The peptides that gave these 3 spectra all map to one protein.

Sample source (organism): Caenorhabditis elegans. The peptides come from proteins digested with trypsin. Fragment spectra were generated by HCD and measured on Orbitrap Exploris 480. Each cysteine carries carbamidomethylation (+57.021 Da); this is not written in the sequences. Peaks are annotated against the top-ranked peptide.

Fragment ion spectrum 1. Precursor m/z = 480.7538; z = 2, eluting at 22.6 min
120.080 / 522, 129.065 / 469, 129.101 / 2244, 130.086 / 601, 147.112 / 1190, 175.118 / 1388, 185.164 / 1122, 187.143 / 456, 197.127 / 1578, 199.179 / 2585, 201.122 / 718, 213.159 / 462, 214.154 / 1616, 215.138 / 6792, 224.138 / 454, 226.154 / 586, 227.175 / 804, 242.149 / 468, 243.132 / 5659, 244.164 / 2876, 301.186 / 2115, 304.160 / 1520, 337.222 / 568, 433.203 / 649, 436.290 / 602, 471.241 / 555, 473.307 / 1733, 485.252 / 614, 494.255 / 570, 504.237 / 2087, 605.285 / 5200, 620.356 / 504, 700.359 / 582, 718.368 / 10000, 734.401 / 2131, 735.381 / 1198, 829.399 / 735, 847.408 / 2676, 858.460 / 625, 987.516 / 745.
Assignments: 175.118 y1, 304.160 y2, 433.203 y3, 504.237 y4, 605.285 y5, 718.368 y6, 847.408 y7, 243.132 b2, 700.359 y6-18, 829.399 y7-18, 215.138 a2
Proposed sequence: LELTAEER (near certain, 99%)

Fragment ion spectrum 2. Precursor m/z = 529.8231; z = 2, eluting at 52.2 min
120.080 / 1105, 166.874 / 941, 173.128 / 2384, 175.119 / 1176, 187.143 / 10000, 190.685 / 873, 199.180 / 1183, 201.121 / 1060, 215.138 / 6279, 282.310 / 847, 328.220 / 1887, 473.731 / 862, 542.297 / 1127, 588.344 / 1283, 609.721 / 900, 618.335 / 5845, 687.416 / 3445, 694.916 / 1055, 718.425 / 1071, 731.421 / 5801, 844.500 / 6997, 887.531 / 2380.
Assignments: 175.119 y1, 618.335 y5, 731.421 y6, 844.500 y7, 215.138 b2, 328.220 b3, 187.143 a2
Proposed sequence: TLLIMQIAR (near certain, 98%)

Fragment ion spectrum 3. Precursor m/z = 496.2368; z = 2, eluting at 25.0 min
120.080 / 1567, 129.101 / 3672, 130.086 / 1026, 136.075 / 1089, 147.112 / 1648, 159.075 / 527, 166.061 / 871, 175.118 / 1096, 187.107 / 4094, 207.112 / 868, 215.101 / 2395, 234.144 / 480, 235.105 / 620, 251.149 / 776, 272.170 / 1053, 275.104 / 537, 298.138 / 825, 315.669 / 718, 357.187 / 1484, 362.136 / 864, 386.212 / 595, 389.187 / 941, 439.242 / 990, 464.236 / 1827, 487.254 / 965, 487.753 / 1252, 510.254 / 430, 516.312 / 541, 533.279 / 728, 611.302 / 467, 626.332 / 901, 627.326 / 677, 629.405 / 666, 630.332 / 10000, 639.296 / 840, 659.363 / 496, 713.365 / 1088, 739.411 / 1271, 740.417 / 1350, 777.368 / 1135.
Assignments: 175.118 y1, 272.170 y2, 386.212 y3, 533.279 y4, 630.332 y5, 315.669 y5^2+, 777.368 y6, 389.187 y6^2+, 215.101 b2, 362.136 b3, 713.365 y6-64, 357.187 y6-64^2+, 298.138 b3-64, 187.107 a2, 464.236 parent-64^2+, 120.080 imm F
Proposed sequence: DVM(ox)PFNPR (near certain, 99%)

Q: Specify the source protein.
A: RRM domain-containing protein (rbm-39, Q9N368).

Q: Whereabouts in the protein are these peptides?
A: DVMPFNPR (144-151), LELTAEER (160-167), TLLIMQIAR (171-179).

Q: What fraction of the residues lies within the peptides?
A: 4% coverage, from 25 of 580 residues.